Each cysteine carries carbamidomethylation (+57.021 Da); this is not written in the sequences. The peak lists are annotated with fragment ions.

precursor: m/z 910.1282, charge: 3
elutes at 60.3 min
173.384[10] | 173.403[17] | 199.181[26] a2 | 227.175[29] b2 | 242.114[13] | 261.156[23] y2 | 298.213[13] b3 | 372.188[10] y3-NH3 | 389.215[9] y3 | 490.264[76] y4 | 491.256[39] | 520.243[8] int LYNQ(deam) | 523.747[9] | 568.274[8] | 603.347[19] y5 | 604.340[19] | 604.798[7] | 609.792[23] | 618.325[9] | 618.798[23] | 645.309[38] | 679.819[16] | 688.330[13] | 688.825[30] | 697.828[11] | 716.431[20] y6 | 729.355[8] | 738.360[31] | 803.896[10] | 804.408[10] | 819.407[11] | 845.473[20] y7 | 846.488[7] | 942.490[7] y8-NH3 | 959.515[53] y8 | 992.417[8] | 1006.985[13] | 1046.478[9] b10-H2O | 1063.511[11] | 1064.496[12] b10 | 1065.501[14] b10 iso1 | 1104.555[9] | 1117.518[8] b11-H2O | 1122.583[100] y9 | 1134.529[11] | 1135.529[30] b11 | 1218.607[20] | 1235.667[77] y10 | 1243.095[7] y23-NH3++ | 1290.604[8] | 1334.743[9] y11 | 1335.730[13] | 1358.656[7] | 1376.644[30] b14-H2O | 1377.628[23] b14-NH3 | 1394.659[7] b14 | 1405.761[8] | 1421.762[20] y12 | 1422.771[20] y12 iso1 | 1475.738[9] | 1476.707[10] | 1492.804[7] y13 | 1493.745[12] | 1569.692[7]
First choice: LIAYNDQ(deam)SSAATASVLYNQ(deam)LITQNK, 45%; alternatively LIAYN(deam)DQSSAATASVLYNQ(deam)LITQNK, 45%
The doubt is over which residue is modified.
Protein: Leucine-specific-binding protein (livK, A0A0D8FQH3) | Location: 92-116 | Species: Ferrimicrobium acidiphilum

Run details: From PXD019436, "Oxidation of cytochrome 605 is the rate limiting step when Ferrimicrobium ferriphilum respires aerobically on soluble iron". This one is from Ferrimicrobium acidiphilum DSM 19497. Conditions of this sample: run type: fraction series; strain: DSM 19497; material: cells; fraction: basic reverse phase fraction 01. Peptides were produced with trypsin as the protease. Instrument: Orbitrap Fusion; fragmentation: HCD.